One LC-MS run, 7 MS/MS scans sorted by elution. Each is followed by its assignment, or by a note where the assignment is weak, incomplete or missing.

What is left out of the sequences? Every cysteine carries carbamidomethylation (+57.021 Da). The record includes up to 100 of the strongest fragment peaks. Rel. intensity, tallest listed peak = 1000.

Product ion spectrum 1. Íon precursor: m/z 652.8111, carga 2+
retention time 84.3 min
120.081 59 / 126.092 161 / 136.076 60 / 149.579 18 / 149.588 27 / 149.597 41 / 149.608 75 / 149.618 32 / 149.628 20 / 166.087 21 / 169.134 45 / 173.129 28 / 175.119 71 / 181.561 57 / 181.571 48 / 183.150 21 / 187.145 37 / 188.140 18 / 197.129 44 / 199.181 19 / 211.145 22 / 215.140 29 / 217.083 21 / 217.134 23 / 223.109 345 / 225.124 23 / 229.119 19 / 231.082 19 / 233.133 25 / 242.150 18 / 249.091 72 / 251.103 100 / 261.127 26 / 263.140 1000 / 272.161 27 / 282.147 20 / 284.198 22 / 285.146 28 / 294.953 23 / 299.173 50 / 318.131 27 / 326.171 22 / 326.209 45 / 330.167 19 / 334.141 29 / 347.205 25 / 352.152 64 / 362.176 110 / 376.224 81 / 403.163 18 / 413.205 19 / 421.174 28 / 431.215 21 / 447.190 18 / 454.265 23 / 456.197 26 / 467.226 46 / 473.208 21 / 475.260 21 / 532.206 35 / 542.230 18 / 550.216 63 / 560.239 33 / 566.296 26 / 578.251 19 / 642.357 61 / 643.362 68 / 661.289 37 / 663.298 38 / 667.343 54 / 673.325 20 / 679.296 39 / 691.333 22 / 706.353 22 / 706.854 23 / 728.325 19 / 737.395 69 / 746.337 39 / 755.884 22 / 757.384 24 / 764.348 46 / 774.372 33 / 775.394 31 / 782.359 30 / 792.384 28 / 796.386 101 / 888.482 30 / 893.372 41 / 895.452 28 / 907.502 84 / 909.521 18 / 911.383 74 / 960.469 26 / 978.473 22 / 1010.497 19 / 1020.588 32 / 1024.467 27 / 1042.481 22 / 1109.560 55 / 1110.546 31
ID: SYTSELTM(+15.99)LPF (confident, 99%)
Protein match: 1-acyl-sn-glycerol-3-phosphate acyltransferase (SLC1, P33333); Peptide ends: one end was not made by the enzyme
Assignments: immonium F = 120.08, immonium Y = 136.08, y1 = 166.09, int(LP-CO) = 183.15, int(LT-CO) = 187.15, int(LT-H2O) = 197.13, int(LP) = 211.15, int(LT) = 215.14, int(SE) = 217.08, a2 = 223.11, int(TM(+15.99)-H2O) = 231.08, int(M(+15.99)L-CO) = 233.13, int(TM(+15.99)) = 249.09, b2 = 251.10, int(M(+15.99)L) = 261.13, y2 = 263.14, int(TSE) = 318.13, int(SEL) = 330.17, b3-H2O = 334.14, b3 = 352.15, int(LTM(+15.99)) = 362.18, y3 = 376.22, b4-H2O = 421.17, int(TSEL) = 431.22, int(LTM(+15.99)L) = 475.26, b5-H2O = 550.22, b6-H2O = 663.30, y6 = 737.40, b7-H2O = 764.35, b7 = 782.36, b8-H2O = 911.38, b9-H2O = 1024.47, b9 = 1042.48

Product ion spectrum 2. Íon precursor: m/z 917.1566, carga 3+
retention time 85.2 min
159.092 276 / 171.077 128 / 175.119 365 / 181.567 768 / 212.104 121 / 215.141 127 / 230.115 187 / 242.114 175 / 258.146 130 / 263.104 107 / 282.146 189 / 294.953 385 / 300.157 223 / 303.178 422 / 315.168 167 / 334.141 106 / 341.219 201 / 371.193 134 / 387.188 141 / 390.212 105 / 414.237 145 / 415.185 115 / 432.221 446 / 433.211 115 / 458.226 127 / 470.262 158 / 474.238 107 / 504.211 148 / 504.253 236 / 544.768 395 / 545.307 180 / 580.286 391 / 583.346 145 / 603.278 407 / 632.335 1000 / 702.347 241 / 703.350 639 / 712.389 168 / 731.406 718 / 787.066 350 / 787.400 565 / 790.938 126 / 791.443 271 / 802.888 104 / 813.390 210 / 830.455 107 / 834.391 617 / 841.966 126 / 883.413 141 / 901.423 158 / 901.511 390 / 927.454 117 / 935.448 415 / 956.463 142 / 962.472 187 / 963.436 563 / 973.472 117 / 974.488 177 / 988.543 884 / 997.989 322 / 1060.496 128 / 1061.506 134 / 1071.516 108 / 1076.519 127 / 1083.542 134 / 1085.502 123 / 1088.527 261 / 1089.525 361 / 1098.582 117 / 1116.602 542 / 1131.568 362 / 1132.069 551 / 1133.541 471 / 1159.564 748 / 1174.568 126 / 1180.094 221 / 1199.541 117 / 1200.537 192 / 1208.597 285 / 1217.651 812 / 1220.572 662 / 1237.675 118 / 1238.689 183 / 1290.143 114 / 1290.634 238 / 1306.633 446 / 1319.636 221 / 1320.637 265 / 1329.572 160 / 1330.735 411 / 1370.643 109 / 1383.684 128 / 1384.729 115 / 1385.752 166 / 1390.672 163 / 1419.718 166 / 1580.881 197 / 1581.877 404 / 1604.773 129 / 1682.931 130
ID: VPNYEVSEK(+42.01)AFLLTQSK(+42.01)VSIEQR (fairly confident, 90%)
Protein match: 26S proteasome regulatory subunit RPN7 (RPN7, Q06103)
Assignments: y1 = 175.12, y2 = 303.18, int(EK(+42.01)A) = 371.19, int(SEK(+42.01)) = 387.19, y3 = 432.22, int(SEK(+42.01)A) = 458.23, b4 = 474.24, int(PNYE) = 504.21, b9²⁺ = 544.77, y4 = 545.31, b10²⁺ = 580.29, b5 = 603.28, y5 = 632.34, b6 = 702.35, y6 = 731.41, y7 = 901.51, y8 = 988.54, b9 = 1088.53, y9-H2O = 1098.58, y9 = 1116.60, a10 = 1131.57, b10 = 1159.56, y10 = 1217.65, b11 = 1306.63, y11 = 1330.74, b12 = 1419.72

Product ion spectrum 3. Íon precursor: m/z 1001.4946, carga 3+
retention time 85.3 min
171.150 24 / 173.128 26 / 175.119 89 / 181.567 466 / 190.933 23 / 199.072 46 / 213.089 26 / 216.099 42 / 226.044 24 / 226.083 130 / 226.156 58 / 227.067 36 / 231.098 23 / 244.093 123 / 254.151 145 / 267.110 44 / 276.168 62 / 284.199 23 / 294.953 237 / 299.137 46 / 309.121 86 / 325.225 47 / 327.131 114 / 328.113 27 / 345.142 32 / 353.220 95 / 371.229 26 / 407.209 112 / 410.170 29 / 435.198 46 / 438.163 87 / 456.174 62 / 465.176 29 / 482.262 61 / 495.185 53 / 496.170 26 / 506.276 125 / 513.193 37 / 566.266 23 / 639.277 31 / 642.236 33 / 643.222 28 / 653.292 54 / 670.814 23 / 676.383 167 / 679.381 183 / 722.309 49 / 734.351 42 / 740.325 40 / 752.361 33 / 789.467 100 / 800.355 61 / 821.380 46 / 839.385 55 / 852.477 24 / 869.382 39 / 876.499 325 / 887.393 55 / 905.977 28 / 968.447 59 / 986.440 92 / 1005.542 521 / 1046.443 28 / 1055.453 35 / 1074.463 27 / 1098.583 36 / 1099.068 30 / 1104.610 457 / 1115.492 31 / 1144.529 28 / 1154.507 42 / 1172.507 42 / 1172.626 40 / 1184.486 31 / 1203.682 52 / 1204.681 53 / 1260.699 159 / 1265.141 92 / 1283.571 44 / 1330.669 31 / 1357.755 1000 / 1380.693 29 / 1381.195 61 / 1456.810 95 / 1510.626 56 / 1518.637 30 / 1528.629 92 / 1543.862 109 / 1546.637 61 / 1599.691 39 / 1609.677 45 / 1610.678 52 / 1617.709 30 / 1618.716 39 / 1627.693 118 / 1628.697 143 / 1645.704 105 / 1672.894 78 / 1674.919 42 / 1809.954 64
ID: ENTEGEFSGLEHESVPGVVESLK(+42.01)VMTR (fairly confident, 90%)
Protein match: Isocitrate dehydrogenase [NAD] subunit 1, mitochondrial (IDH1, P28834)
Assignments: y1 = 175.12, int(TE-H2O) = 213.09, a2 = 216.10, b2-H2O = 226.08, b2-NH3 = 227.07, int(TE) = 231.10, b2 = 244.09, int(VPG) = 254.15, int(EH) = 267.11, y2 = 276.17, int(LK(+42.01)) = 284.20, b3-H2O = 327.13, b3-NH3 = 328.11, b3 = 345.14, int(VPGV) = 353.22, int(SLK(+42.01)) = 371.23, y3 = 407.21, b4-H2O = 456.17, int(PGVVE) = 482.26, y4 = 506.28, b5-H2O = 513.19, b6-H2O = 642.24, b6-NH3 = 643.22, y5 = 676.38, y12²⁺ = 679.38, y6 = 789.47, y7 = 876.50, y8 = 1005.54, b10-H2O = 1046.44, y20²⁺ = 1098.58, y9 = 1104.61, y10 = 1203.68, y10 iso1 = 1204.68, y11 = 1260.70, y23²⁺ = 1265.14, y12 = 1357.76, a14 = 1518.64, b14-H2O = 1528.63, y14 = 1543.86, b14 = 1546.64, a15 = 1617.71, a15 iso1 = 1618.72, b15-H2O = 1627.69, b15-H2O iso1 = 1628.70, b15 = 1645.70, y15 = 1672.89, y16 = 1809.95

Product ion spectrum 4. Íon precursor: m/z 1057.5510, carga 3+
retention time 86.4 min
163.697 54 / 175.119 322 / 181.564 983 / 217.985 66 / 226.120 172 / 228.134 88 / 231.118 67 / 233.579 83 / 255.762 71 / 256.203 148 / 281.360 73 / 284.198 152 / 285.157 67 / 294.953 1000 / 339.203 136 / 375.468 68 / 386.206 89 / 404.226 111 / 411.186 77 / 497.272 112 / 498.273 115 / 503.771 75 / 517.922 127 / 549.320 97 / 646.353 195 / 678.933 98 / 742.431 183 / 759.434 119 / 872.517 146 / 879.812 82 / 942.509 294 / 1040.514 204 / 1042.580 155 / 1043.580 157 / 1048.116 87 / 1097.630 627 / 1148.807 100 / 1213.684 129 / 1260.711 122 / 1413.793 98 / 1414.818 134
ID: K(+42.01)LIDENLTK(+42.01)NLADNDEYPQLIELTQR (tentative, 40%)
Assignments: y1 = 175.12, a2 = 256.20, b2 = 284.20, int(PQL) = 339.20, int(TK(+42.01)N) = 386.21, y3 = 404.23, y9²⁺ = 549.32, y5 = 646.35, y6 = 759.43, y7 = 872.52, y9 = 1097.63

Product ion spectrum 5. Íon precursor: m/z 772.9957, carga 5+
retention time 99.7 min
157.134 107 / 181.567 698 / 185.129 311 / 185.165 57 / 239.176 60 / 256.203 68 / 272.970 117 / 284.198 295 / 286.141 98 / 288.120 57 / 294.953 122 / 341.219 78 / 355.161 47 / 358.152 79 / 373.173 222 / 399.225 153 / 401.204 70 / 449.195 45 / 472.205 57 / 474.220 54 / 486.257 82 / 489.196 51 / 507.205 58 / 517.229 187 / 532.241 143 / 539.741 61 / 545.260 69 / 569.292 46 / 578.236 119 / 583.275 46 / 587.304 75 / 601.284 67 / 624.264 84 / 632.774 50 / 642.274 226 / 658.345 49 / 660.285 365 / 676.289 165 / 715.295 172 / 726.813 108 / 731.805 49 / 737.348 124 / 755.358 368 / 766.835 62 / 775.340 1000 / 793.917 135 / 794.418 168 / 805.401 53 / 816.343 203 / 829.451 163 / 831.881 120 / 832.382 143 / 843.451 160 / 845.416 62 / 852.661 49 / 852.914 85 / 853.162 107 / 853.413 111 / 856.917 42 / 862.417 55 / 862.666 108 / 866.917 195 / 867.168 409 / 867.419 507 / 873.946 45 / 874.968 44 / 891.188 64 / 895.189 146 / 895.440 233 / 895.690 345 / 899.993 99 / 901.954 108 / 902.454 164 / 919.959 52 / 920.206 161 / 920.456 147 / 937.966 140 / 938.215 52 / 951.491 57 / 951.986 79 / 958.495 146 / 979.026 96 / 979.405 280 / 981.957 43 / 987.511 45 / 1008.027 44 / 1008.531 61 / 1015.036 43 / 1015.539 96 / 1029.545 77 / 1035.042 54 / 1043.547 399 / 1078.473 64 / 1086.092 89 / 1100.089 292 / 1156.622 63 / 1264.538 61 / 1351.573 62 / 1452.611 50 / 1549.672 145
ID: IAVIGPNGAGKS(+79.97)TLINVLTGELLPTSGEVYTHENCR (tentative, 50%); alternatively IAVIGPNGAGKST(+79.97)LINVLTGELLPTSGEVYTHENCR (doubtful, 35%)
The doubt is over which residue is modified.
Assignments (first sequence): a2 = 157.13, b2 = 185.13, a3 = 256.20, b3 = 284.20, int(PTS) = 286.14, int(TGE) = 288.12, int(LIN) = 341.22, y5²⁺ = 358.15, int(SGEV) = 373.17, int(LPTS) = 399.23, int(LTGE) = 401.20, y3 = 449.20, int(PTSGE) = 472.21, y13³⁺ = 517.23, y8²⁺ = 539.74, y4 = 578.24, y10-NH3²⁺ = 624.26, y10²⁺ = 632.77, y11²⁺ = 676.29, y5 = 715.30, y12²⁺ = 726.81, y13²⁺ = 775.34, b16²⁺ = 793.92, b16²⁺ iso1 = 794.42, y6 = 816.34, y14²⁺ = 831.88, y14²⁺ iso1 = 832.38, b17²⁺ = 843.45, b18²⁺ = 899.99, b20²⁺ = 979.03, y7 = 979.41, b21-NH3²⁺ = 1035.04, b21²⁺ = 1043.55, y8 = 1078.47, b22²⁺ = 1100.09, y10 = 1264.54, y11 = 1351.57, y12 = 1452.61, y13 = 1549.67

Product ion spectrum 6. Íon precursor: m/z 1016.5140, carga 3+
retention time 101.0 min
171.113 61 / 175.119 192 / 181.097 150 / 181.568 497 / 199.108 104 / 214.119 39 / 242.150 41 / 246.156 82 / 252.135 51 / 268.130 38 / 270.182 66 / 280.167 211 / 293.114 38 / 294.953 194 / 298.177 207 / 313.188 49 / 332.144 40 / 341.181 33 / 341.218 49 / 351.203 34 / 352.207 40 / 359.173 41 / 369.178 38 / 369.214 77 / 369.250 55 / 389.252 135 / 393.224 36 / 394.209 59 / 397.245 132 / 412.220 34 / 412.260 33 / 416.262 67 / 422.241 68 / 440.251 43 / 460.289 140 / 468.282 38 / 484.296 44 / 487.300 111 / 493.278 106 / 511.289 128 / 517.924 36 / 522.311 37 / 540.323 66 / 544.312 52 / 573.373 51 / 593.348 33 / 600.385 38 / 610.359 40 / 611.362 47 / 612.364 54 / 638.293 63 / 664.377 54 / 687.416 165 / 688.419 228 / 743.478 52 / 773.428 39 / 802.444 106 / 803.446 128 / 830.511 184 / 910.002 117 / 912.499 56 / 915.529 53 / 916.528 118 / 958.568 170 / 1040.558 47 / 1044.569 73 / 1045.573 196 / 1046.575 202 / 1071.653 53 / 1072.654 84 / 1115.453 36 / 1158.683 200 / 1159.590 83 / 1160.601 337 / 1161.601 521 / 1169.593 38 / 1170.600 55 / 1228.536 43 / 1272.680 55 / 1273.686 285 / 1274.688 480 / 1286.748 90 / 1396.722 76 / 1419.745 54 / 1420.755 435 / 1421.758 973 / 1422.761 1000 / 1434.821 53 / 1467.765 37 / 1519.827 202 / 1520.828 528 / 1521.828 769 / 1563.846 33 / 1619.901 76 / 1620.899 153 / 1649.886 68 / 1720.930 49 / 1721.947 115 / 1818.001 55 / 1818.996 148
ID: FTQNFSM(+15.99)ENIK(+42.01)SEFQSLQSK(+42.01)LATLR (tentative, 40%)
Assignments: y1 = 175.12, b3-H2O = 359.17, y3 = 389.25, y4 = 460.29, y5 = 573.37, b5 = 638.29, y6 = 743.48, y7 = 830.51, y8 = 958.57, y9 = 1071.65, b9 = 1115.45, y10 = 1158.68, b10 = 1228.54, y11 = 1286.75, y14 = 1649.89

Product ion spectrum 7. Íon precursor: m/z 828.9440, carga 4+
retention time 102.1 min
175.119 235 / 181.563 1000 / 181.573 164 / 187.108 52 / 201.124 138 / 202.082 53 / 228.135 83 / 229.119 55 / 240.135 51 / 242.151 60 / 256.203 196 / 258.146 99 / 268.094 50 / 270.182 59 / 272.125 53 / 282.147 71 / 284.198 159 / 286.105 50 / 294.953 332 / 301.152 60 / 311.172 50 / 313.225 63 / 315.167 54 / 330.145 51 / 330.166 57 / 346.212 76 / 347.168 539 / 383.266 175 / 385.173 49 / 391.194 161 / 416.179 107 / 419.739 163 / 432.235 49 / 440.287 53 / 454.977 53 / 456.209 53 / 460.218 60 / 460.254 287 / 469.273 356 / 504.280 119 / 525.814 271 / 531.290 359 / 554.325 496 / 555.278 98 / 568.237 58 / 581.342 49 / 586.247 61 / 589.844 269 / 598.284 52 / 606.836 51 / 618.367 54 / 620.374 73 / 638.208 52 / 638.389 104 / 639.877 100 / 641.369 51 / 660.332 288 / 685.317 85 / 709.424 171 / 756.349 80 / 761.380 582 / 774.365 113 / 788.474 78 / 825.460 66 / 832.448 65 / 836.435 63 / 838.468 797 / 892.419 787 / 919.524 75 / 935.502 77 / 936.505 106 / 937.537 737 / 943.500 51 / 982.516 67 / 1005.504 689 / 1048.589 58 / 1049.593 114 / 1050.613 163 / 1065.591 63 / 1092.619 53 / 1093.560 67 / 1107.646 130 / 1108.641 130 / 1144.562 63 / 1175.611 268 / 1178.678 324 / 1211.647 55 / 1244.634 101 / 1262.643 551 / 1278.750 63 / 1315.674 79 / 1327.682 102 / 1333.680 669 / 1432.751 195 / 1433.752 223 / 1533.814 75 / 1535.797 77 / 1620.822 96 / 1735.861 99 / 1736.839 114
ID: K(+42.01)LVGPTAEVIGAVSGGVDSTVASK(+42.01)LMTEAIGDR (fairly confident, 85%)
Protein match: GMP synthase [glutamine-hydrolyzing] (GUA1, P38625)
Assignments: y1 = 175.12, int(VS) = 187.11, int(TV) = 201.12, int(SGG) = 202.08, int(GAV) = 228.14, int(EV) = 229.12, int(SK(+42.01)-H2O) = 240.14, int(IGA) = 242.15, a2 = 256.20, int(SK(+42.01)) = 258.15, int(LVG) = 270.18, int(GVD) = 272.13, b2 = 284.20, int(VSGG) = 301.15, int(GAVS) = 315.17, y3-NH3 = 330.15, b7-H2O²⁺ = 346.21, y3 = 347.17, b3 = 383.27, b8²⁺ = 419.74, b4 = 440.29, y4 = 460.25, b9²⁺ = 469.27, b10²⁺ = 525.81, y5 = 531.29, b11²⁺ = 554.33, b12²⁺ = 589.84, b6-H2O = 620.37, b6 = 638.39, y6 = 660.33, b7 = 709.42, y7 = 761.38, b8 = 838.47, y8 = 892.42, b9-H2O = 919.52, b9 = 937.54, y9 = 1005.50, b10 = 1050.61, b11 = 1107.65, b11 iso1 = 1108.64, y10 = 1175.61, b12 = 1178.68, y11-H2O = 1244.63, y11 = 1262.64, y12-H2O = 1315.67, y12 = 1333.68, y13 = 1432.75, y13 iso1 = 1433.75, y15 = 1620.82, y16 = 1735.86

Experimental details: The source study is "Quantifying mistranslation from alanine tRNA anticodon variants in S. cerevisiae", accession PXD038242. Species: Saccharomyces cerevisiae. The study measures how much alanine is wrongly incorporated into yeast proteins when cells express one of 57 alanine tRNAs with altered anticodons. Each strain carries a single-copy plasmid with one tRNA variant under doxycycline induction, and the proteome is analysed by LC-MS/MS to detect substitutions of the codon-specified amino acid by alanine. Conditions of this sample: material: cells; medium: medium lacking leucine and uracil. The enzyme used for digestion was trypsin. Note that the data were acquired on Orbitrap Eclipse with HCD fragmentation.